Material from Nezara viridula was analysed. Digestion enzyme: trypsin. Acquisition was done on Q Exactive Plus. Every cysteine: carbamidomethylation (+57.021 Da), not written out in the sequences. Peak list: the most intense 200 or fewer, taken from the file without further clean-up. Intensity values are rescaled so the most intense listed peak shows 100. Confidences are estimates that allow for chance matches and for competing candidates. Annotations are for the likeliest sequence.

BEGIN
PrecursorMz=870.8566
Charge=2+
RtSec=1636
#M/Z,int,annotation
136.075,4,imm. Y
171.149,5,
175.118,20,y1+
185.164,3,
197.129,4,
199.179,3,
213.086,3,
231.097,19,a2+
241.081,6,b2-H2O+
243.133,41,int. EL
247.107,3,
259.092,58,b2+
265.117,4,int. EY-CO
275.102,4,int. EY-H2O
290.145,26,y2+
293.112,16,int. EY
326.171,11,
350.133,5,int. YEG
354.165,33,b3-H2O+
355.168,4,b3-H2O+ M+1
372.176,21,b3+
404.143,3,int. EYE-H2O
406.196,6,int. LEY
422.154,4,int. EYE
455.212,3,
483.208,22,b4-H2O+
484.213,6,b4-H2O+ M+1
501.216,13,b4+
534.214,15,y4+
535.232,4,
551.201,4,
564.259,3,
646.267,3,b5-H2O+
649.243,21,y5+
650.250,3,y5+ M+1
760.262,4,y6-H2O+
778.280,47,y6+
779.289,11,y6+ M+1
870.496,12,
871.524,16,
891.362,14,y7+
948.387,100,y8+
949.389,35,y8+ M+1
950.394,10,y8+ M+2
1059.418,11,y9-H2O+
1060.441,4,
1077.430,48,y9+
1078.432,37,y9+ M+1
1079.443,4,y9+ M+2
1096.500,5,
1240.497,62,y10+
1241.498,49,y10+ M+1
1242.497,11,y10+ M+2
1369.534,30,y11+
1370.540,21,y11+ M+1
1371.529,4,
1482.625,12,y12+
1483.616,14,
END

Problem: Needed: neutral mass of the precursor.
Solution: With 1.00728 as the proton mass, (m/z − 1.00728) × 2 = 1739.699 Da.

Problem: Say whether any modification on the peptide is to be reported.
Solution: Nope.

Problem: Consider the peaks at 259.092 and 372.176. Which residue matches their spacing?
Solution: The two peaks differ by 113.084; this matches leucine or isoleucine (L/I), residue mass 113.084.

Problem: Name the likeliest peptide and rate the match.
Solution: EELEYEGIEDEDDR
Est. probability: 99%